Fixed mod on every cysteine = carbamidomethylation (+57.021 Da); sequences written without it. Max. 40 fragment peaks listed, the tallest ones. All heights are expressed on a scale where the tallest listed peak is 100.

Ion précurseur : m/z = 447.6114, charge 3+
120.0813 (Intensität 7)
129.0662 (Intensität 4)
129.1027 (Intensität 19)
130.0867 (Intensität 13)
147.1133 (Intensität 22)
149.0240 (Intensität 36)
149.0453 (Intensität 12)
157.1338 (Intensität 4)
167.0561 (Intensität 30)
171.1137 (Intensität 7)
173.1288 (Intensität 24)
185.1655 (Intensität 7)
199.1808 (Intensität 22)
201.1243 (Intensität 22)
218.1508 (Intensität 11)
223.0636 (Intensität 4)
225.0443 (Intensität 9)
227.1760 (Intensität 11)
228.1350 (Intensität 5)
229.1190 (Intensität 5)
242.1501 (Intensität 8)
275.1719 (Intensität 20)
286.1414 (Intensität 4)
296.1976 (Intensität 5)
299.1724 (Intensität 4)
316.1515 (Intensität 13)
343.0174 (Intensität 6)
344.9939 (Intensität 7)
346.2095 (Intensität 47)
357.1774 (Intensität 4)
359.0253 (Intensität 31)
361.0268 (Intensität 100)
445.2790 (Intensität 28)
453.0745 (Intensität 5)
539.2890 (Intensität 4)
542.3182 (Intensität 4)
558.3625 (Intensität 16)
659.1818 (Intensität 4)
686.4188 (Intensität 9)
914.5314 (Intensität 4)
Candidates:
* LLSLDLGALVAGAK [99%]
Mods: none; Calculated monoisotopic mass: 1339.8075 Da; Mass error: +3.6 ppm; Bonds covered: 10 of 13; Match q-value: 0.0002; Stretches of unproven order: S3-L4, G7-A8
Fragment matches: y1-H2O = 129.1027; y1-NH3 = 130.0867; y1 = 147.1133; a2 = 199.1808; y2-NH3 = 201.1243; y2 = 218.1508; b2 = 227.1760; internal VAG = 228.1350; internal LGA = 242.1501; y3 = 275.1719; internal DLG = 286.1414; b3-H2O = 296.1976; internal VAGA = 299.1724; internal SLD = 316.1515; y4 = 346.2095; internal DLGA = 357.1774; y5 = 445.2790; b5 = 542.3182; y6 = 558.3625; y8 = 686.4188; y10 = 914.5314

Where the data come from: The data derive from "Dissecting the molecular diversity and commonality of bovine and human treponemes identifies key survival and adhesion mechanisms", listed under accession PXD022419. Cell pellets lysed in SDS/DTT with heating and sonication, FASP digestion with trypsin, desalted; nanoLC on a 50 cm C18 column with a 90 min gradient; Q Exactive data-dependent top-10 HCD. Recorded for this sample: material: cell pellet. Proteins were cut into peptides with trypsin. Data acquired on Q Exactive.